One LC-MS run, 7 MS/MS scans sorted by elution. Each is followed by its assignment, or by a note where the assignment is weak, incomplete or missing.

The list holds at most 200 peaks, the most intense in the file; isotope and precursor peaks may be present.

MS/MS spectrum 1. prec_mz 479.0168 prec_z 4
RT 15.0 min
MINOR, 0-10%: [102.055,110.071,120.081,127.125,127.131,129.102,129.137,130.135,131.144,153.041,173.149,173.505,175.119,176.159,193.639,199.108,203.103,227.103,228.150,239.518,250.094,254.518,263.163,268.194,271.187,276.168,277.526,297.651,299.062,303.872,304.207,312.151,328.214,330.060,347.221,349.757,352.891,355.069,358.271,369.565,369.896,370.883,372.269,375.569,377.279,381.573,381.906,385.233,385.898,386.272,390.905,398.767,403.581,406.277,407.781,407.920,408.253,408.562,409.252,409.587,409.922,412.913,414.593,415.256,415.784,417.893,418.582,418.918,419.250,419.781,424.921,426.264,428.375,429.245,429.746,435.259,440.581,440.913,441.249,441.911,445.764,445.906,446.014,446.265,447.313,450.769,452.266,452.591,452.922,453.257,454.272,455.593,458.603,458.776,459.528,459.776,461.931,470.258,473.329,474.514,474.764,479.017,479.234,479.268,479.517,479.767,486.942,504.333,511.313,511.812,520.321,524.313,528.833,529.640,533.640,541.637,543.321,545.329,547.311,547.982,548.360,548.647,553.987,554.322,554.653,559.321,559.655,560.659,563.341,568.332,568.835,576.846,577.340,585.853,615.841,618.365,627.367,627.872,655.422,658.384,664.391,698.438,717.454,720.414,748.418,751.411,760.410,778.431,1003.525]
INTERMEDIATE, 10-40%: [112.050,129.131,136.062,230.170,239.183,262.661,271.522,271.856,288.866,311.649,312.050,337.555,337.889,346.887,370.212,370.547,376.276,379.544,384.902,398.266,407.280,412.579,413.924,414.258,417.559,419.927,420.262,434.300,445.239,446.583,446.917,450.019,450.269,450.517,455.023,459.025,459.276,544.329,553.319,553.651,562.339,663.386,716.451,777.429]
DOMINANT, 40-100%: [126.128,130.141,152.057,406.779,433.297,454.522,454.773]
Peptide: (tmt)-RK(tmt)S(ph)PENTEGK(tmt) (99%)
Measured neutral mass: 1912.038 Da
Interpreted peaks: 102.06 E immonium | 126.13 reporter ion | 127.13 reporter ion | 127.13 reporter ion | 129.13 reporter ion | 129.14 reporter ion | 130.14 reporter ion | 130.14 reporter ion | 131.14 reporter ion | 193.64 b1++ | 230.17 intact tag | 372.27 b2++ | 376.28 y1 | 377.28 y1 M+1 | 379.54 b5+++ | 386.27 b1 | 406.78 b3-H3PO4++ | 407.28 b3-H3PO4++ M+1 | 407.78 b3-H3PO4++ M+2 | 417.56 b6+++ | 417.89 b6+++ M+1 | 433.30 y2 | 434.30 y2 M+1 | 454.52 prec-H3PO4++++ | 454.77 prec-H3PO4++++ M+1 | 455.02 prec-H3PO4++++ M+2 | 474.51 prec-H2O++++ | 474.76 prec-NH3++++ | 479.02 prec++++ | 479.27 prec++++ M+1 | 479.52 prec++++ M+2 | 479.77 prec++++ M+3 | 544.33 y3-H2O | 545.33 y3-H2O M+1 | 562.34 y3 | 563.34 y3 M+1 | 576.85 b6-H3PO4++ | 627.37 b7-H3PO4++ | 627.87 b7-H3PO4++ M+1 | 663.39 y4 | 664.39 y4 M+1 | 760.41 y5-NH3 | 777.43 y5 | 778.43 y5 M+1 | 1003.53 y7

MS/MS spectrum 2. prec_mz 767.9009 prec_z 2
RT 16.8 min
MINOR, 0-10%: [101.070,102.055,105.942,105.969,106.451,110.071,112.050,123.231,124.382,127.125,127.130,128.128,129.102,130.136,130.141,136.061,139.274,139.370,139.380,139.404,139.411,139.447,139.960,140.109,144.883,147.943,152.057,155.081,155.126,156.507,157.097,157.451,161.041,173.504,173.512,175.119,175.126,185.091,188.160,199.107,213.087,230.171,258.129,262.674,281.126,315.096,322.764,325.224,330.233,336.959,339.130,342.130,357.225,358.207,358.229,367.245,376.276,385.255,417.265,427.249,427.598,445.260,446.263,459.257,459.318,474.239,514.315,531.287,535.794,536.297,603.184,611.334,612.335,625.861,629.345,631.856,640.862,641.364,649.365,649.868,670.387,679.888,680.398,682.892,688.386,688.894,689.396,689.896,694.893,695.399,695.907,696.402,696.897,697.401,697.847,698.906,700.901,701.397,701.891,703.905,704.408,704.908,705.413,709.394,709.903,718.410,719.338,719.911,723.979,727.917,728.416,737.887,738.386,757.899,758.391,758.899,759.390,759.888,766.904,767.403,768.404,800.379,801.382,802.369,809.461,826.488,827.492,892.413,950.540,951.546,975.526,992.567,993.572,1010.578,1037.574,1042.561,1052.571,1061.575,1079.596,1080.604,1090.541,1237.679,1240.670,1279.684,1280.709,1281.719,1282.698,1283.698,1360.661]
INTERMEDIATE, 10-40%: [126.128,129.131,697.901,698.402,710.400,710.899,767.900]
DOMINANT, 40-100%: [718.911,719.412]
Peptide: (tmt)-QSPS(ph)PSTRPIR (98%)
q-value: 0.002 | Measured neutral mass: 1533.787 Da
Interpreted peaks: 101.07 Q immonium | 126.13 reporter ion | 127.13 reporter ion | 127.13 reporter ion | 128.13 reporter ion | 129.13 reporter ion | 130.14 reporter ion | 130.14 reporter ion | 157.10 int(SP-CO) | 175.12 y1 | 185.09 int(SP) | 230.17 intact tag | 330.23 a1 | 358.23 b1 | 367.25 y3-H2O | 385.26 y3 | 417.27 a2 | 427.25 b2-H2O | 445.26 b2 | 446.26 b2 M+1 | 514.32 a3 | 611.33 b4-H3PO4 | 612.34 b4-H3PO4 M+1 | 631.86 b10-H3PO4++ | 718.91 prec-H3PO4++ | 719.41 prec-H3PO4++ M+1 | 719.91 prec-H3PO4++ M+2 | 758.90 prec-H2O++ | 759.39 prec-NH3++ | 759.89 prec-NH3++ M+1 | 767.90 prec++ | 768.40 prec++ M+1 | 809.46 y7-NH3 | 826.49 y7 | 827.49 y7 M+1 | 992.57 y9-H3PO4 | 993.57 y9-H3PO4 M+1 | 1052.57 b8-H3PO4 | 1079.60 y10-H3PO4 | 1080.60 y10-H3PO4 M+1 | 1090.54 y9

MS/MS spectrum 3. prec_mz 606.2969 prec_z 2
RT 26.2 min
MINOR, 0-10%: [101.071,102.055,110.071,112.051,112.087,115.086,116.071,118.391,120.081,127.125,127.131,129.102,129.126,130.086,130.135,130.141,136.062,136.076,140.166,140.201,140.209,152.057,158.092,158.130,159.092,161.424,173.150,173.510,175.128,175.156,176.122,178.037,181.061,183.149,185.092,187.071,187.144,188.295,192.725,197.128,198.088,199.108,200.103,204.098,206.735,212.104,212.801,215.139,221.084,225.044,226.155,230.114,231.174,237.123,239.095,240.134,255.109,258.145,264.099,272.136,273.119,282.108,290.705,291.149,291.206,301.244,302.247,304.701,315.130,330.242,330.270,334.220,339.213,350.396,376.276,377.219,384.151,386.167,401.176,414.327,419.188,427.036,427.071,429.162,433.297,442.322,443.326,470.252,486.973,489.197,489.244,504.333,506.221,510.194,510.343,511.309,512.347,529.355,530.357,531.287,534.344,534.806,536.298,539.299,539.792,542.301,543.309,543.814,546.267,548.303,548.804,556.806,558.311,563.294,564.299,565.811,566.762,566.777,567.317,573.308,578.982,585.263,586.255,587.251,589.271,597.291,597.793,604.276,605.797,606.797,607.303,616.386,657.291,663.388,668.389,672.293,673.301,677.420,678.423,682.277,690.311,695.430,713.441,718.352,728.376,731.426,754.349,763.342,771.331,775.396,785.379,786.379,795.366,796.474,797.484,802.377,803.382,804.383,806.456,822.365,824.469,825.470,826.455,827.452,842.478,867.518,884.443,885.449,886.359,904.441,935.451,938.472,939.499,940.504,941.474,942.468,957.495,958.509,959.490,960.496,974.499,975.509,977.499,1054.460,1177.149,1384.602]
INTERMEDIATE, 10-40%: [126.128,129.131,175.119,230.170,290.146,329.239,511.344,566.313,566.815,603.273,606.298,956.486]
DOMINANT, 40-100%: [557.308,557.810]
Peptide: (tmt)-VIS(ph)PSEDR (99%)
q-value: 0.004 | Measured neutral mass: 1210.579 Da
Interpreted peaks: 102.06 E immonium | 112.09 R-NH3 immonium | 126.13 reporter ion | 127.13 reporter ion | 127.13 reporter ion | 129.13 reporter ion | 129.13 reporter ion | 130.14 reporter ion | 130.14 reporter ion | 158.09 y1-NH3 | 175.12 y1 | 176.12 y1 M+1 | 185.09 int(PS) | 230.17 intact tag | 231.17 intact tag M+1 | 272.14 y2-H2O | 273.12 y2-NH3 | 290.15 y2 | 291.15 y2 M+1 | 301.24 a1 | 302.25 a1 M+1 | 329.24 b1 | 330.24 b1 M+1 | 401.18 y3-H2O | 414.33 a2 | 419.19 y3 | 429.16 int(PSED) | 442.32 b2 | 443.33 b2 M+1 | 489.20 y4-NH3 | 506.22 y4 | 511.34 b3-H3PO4 | 512.35 b3-H3PO4 M+1 | 557.31 prec-H3PO4++ | 557.81 prec-H3PO4++ M+1 | 558.31 prec-H3PO4++ M+2 | 585.26 y5-H2O | 597.29 prec-H2O++ | 597.79 prec-H2O++ M+1 | 603.27 y5 | 604.28 y5 M+1 | 606.30 prec++ | 606.80 prec++ M+1 | 607.30 prec++ M+2 | 672.29 y6-H3PO4 | 673.30 y6-H3PO4 M+1 | 695.43 b5-H3PO4 | 775.40 b5-H2O | 785.38 y7-H3PO4 | 786.38 y7-H3PO4 M+1 | 824.47 b6-H3PO4 | 825.47 b6-H3PO4 M+1 | 904.44 b6-H2O | 939.50 b7-H3PO4 | 940.50 b7-H3PO4 M+1

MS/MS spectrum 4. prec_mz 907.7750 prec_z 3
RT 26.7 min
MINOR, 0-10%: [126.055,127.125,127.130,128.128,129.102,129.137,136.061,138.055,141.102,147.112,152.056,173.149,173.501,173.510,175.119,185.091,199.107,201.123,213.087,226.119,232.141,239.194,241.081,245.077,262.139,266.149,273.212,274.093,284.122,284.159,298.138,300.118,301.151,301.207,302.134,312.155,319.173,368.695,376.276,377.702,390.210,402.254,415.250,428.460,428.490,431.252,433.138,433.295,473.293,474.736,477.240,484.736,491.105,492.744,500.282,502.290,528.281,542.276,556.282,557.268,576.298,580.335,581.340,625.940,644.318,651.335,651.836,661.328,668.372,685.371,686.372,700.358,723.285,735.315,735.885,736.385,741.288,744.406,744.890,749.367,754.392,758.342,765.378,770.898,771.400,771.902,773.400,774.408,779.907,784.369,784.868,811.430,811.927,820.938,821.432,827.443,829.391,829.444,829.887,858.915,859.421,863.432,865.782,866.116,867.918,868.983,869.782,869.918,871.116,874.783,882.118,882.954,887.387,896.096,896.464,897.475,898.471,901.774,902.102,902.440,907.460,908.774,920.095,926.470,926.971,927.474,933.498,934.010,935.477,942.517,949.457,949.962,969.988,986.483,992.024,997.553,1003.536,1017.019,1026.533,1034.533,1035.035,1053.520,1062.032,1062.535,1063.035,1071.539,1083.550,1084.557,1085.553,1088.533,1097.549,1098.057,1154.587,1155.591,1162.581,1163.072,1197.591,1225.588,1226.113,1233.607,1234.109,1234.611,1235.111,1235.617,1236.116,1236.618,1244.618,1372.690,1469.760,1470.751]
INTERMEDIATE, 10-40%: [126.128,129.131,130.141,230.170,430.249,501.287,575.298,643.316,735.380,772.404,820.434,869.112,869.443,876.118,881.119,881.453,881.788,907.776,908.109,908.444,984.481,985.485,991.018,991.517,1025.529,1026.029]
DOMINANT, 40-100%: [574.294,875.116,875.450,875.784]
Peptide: (tmt)-AEAPSSPDVAPAGK(tmt)EDS(ph)PSASGR (95%)
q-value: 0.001 | Measured neutral mass: 2720.303 Da
Interpreted peaks: 126.13 reporter ion | 127.13 reporter ion | 127.13 reporter ion | 128.13 reporter ion | 129.13 reporter ion | 129.14 reporter ion | 130.14 reporter ion | 175.12 y1 | 185.09 int(PS) | 213.09 int(PD) | 226.12 int(PAG) | 230.17 intact tag | 232.14 y2 | 245.08 int(ED) | 273.21 a1 | 298.14 int(EAP) | 300.12 int(SPD) | 301.21 b1 | 312.16 int(PDV) | 319.17 y3 | 390.21 y4 | 402.25 a2 | 430.25 b2 | 431.25 b2 M+1 | 473.29 a3 | 477.24 y5 | 501.29 b3 | 502.29 b3 M+1 | 556.28 y6-H2O | 557.27 y6-NH3 | 574.29 y6 | 575.30 y6 M+1 | 576.30 y6 M+2 | 643.32 y7-H3PO4 | 644.32 y7-H3PO4 M+1 | 651.34 y11-H3PO4++ | 651.84 y11-H3PO4++ M+1 | 685.37 b5 | 686.37 b5 M+1 | 723.29 y7-H2O | 735.38 y13-H3PO4++ | 735.89 y13-H3PO4++ M+1 | 736.39 y13-H3PO4++ M+2 | 741.29 y7 | 744.41 a6 | 754.39 b6-H2O | 758.34 y8-H3PO4 | 770.90 y14-H3PO4++ | 771.40 y14-H3PO4++ M+1 | 771.90 y14-H3PO4++ M+2 | 772.40 b6 | 784.37 y13++ | 784.87 y13++ M+1 | 820.43 y15-H3PO4++ | 820.94 y15-H3PO4++ M+1 | 827.44 int(PAGK(tmt)ED) | 868.98 b14++ | 875.12 prec-H3PO4+++ | 875.45 prec-H3PO4+++ M+1 | 875.78 prec-H3PO4+++ M+2 | 876.12 prec-H3PO4+++ M+3 | 887.39 y9-H3PO4 | 901.77 prec-H2O+++ | 902.10 prec-H2O+++ M+1 | 902.44 prec-H2O+++ M+2 | 907.78 prec+++ | 908.11 prec+++ M+1 | 908.44 prec+++ M+2 | 908.77 prec+++ M+3 | 926.47 y17-H3PO4++ | 926.97 y17-H3PO4++ M+1 | 927.47 y17-H3PO4++ M+2 | 933.50 b15++ | 969.99 y18-H3PO4++ | 984.48 b8 | 985.49 b8 M+1 | 986.48 b8 M+2 | 991.02 b16++ | 991.52 b16++ M+1 | 992.02 b16++ M+2 | 1025.53 b17-H3PO4++ | 1026.03 b17-H3PO4++ M+1 | 1026.53 b17-H3PO4++ M+2 | 1062.03 y20-H3PO4++ | 1062.54 y20-H3PO4++ M+1 | 1063.04 y20-H3PO4++ M+2 | 1083.55 b9 | 1084.56 b9 M+1 | 1085.55 b9 M+2 | 1097.55 y21-H3PO4++ | 1098.06 y21-H3PO4++ M+1 | 1154.59 b10 | 1155.59 b10 M+1 | 1372.69 y12-H3PO4 | 1469.76 y13-H3PO4 | 1470.75 y13-H3PO4 M+1

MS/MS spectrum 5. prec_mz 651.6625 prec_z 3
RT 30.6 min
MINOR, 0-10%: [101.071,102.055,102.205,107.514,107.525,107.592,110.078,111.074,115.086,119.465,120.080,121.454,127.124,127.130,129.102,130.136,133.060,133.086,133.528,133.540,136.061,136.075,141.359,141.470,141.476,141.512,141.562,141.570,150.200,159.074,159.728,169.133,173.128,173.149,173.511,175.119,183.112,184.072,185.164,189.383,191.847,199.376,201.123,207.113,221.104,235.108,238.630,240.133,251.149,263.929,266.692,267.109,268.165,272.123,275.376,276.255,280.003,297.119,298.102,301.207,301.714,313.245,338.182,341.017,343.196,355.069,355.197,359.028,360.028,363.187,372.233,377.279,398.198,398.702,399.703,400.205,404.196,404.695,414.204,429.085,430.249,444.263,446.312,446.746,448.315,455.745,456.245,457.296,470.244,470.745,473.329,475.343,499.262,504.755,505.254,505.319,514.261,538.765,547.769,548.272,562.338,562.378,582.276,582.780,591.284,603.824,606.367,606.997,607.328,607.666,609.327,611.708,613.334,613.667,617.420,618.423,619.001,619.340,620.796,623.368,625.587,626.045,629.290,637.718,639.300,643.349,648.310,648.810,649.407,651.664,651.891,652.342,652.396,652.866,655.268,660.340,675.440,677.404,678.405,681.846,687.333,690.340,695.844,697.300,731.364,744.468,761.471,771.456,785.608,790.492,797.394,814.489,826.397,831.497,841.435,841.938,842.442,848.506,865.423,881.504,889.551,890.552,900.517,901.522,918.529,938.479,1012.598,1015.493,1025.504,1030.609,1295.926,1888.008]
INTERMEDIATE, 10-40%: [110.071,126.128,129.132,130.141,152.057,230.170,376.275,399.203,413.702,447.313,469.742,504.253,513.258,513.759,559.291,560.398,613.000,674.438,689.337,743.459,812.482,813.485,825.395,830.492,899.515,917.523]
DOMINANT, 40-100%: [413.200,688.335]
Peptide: (tmt)-AEEEHLSS(ph)SGGLAK(tmt) (45%); (tmt)-AEEEHLS(ph)SSGGLAK(tmt) (35%); (tmt)-AEEEHLSSS(ph)GGLAK(tmt) (20%)
The peaks do not settle the modification site.
Measured neutral mass: 1951.966 Da
Interpreted peaks for the first candidate: 102.06 E immonium | 110.07 H immonium | 111.07 H immonium M+1 | 126.13 reporter ion | 127.12 reporter ion | 127.13 reporter ion | 129.13 reporter ion | 130.14 reporter ion | 130.14 reporter ion | 173.13 int(LS-CO) | 183.11 int(LS-H2O) | 201.12 int(LS) | 230.17 intact tag | 251.15 int(HL) | 267.11 int(EH) | 301.21 b1 | 338.18 int(HLS) | 372.23 y6-H2O++ | 376.28 y1 | 377.28 y1 M+1 | 404.20 b5-H2O++ | 404.70 b5-H2O++ M+1 | 413.20 b5++ | 413.70 b5++ M+1 | 414.20 b5++ M+2 | 430.25 b2 | 447.31 y2 | 448.32 y2 M+1 | 469.74 b6++ | 470.24 b6++ M+1 | 470.75 b6++ M+2 | 504.25 b7-H2O++ | 504.76 b7-H2O++ M+1 | 505.25 b7-H2O++ M+2 | 513.26 b7++ | 513.76 b7++ M+1 | 514.26 b7++ M+2 | 547.77 b8-H3PO4++ | 548.27 b8-H3PO4++ M+1 | 559.29 b3 | 560.40 y3 | 591.28 b9-H3PO4++ | 617.42 y4 | 618.42 y4 M+1 | 619.00 prec-H3PO4+++ | 619.34 prec-H3PO4+++ M+1 | 648.31 b11-H3PO4++ | 648.81 b11-H3PO4++ M+1 | 651.66 prec+++ | 660.34 a4 | 674.44 y5 | 675.44 y5 M+1 | 688.34 b4 | 689.34 b4 M+1 | 690.34 b4 M+2 | 697.30 b11++ | 743.46 y6-H2O | 744.47 y6-H2O M+1 | 761.47 y6 | 797.39 a5 | 825.40 b5 | 826.40 b5 M+1 | 830.49 y7-H3PO4 | 831.50 y7-H3PO4 M+1 | 917.52 y8-H3PO4 | 918.53 y8-H3PO4 M+1 | 938.48 b6 | 1015.49 y8 | 1025.50 b7 | 1030.61 y9-H3PO4

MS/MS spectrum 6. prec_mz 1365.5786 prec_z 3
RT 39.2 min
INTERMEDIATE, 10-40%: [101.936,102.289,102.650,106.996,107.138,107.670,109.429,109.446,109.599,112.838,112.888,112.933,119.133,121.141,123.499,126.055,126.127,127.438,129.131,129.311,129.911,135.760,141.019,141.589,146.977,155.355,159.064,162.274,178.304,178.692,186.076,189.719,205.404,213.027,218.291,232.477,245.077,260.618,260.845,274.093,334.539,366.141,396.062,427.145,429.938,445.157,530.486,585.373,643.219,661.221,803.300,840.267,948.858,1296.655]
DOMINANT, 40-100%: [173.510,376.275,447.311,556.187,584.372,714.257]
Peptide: (ac)-AEDSESAASQQSLELDDQDTC(cam)GIDGDNEEETEHAK(tmt) (60%)
Measured neutral mass: 4093.714 Da
Interpreted peaks: 126.13 reporter ion | 129.13 reporter ion | 376.28 y1 | 427.15 b4-H2O | 445.16 b4 | 447.31 y2 | 556.19 b5-H2O | 584.37 y3 | 585.37 y3 M+1 | 643.22 b6-H2O | 661.22 b6 | 714.26 b7-H2O | 803.30 b8

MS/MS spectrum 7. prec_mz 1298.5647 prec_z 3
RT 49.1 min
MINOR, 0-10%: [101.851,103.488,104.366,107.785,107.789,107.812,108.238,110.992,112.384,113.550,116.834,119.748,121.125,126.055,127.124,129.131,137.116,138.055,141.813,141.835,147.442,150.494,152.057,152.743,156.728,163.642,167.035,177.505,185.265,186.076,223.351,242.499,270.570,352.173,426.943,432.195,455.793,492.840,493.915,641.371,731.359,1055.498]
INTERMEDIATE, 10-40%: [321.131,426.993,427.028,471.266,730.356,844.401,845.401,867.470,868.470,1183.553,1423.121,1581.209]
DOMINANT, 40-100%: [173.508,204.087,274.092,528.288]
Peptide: (tmt)-GAEQDNPNQYSWGENYAGSSGLM(ox)SAS(ph)PELGPAQR (30%); (tmt)-GAEQDNPNQYS(ph)WGENYAGSSGLM(ox)SASPELGPAQR (10%); (tmt)-GAEQDNPNQYSWGENYAGSSGLM(ox)S(ph)ASPELGPAQR (5%)
The peaks do not settle the modification site.
Measured neutral mass: 3892.672 Da
Interpreted peaks for the first candidate: 127.12 reporter ion | 129.13 reporter ion | 471.27 y4 | 528.29 y5 | 641.37 y6 | 730.36 b5 | 731.36 b5 M+1 | 844.40 b6 | 845.40 b6 M+1 | 867.47 y8 | 868.47 y8 M+1 | 1055.50 b8 | 1183.55 b9

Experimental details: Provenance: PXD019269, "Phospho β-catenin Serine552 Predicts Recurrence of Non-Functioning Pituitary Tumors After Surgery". The sample was taken from Homo sapiens. Proteins were digested with trypsin. The peptide ions were fragmented by HCD; the mass spectrometer was LTQ Orbitrap.